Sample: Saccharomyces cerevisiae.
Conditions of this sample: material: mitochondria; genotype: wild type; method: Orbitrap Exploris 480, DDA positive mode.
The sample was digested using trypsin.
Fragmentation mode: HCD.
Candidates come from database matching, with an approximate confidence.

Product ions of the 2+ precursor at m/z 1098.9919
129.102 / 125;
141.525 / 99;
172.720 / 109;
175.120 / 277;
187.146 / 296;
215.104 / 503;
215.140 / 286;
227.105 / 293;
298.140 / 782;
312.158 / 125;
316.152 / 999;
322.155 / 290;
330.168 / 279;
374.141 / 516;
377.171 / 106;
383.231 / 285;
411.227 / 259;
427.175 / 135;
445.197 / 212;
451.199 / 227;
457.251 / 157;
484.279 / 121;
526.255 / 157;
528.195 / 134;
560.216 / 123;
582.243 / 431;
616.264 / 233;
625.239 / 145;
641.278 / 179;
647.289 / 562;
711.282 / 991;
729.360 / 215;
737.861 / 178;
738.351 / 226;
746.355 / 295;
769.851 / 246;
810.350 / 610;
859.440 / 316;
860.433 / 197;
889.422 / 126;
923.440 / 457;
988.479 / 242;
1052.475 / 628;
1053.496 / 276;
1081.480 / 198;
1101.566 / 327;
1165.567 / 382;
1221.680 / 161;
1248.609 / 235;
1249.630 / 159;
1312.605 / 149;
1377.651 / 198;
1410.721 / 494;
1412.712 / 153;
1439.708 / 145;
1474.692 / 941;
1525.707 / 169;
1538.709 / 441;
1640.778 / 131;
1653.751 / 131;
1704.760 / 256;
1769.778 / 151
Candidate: VDTIDDPEM[Oxidation]LELVEMEM[Oxidation]R [0.98]
Calculated monoisotopic mass: 2195.9636 Da
Share of listed intensity explained: 75%
Bonds covered: 14 of 17
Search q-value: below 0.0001
Source protein: Elongation factor Tu, mitochondrial (TUF1, P02992)
Taxon: Saccharomyces cerevisiae
Residues the ladder does not order: V1-D2, I4-D5, P7-E8
What each peak is: y1 at 175.12 | y2 at 322.16 | y3 at 451.20 | y4 at 582.24 | y5 at 711.28 | y6 at 810.35 | y7 at 923.44 | y8 at 1052.48 | y9 at 1165.57 | y10 at 1312.61 | y12 at 1538.71 | y12^2+ at 769.85 | y13 at 1653.75 | b2 at 215.10 | b3 at 316.15 | y5-CH4SO at 647.29 | y6-CH4SO at 746.36 | y7-CH4SO at 859.44 | y8-CH4SO at 988.48 | y9-CH4SO at 1101.57 | y10-CH4SO at 1248.61 | y11-CH4SO at 1377.65 | y12-CH4SO at 1474.69 | y14-CH4SO at 1704.76 | b3-H2O at 298.14 | b4-H2O at 411.23 | b5-H2O at 526.26 | b6-H2O at 641.28 | TI-CO internal at 187.15 | TI internal at 215.14 | PE internal at 227.11 | DTI-H2O internal at 312.16 | DTI internal at 330.17 | PEM[Oxidation] internal at 374.14 | DTID internal at 445.20 | PEM[Oxidation]LE internal at 616.26